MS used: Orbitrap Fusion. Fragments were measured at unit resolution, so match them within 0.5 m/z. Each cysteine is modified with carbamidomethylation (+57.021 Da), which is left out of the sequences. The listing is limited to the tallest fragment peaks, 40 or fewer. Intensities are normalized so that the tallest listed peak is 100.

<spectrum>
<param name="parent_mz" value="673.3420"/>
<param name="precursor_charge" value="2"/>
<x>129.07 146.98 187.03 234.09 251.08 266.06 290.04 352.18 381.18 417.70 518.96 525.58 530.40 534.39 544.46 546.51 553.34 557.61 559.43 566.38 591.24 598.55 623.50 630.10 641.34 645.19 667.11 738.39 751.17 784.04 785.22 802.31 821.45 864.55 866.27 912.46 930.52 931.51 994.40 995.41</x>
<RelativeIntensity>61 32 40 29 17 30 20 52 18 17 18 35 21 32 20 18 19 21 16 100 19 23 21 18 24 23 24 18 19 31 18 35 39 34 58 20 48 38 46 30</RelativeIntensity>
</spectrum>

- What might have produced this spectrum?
  TLHKEELNM(ox)SK, high

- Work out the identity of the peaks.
  - y9++, 566.38
- y1-H2O+, 129.07
- y7+, 866.27
- b3+, 352.18
- y8+, 994.40
- a2+, 187.03
- y1+, 146.98
- y8+ isotope, 995.41
- y2+, 234.09
- b5-H2O+ or y5-NH3+, 591.24
- y3+, 381.18
- b6+, 738.39

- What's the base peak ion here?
  That's y9++ at m/z 566.38, in other words the last 9 residues (HKEELNMSK), charge 2+.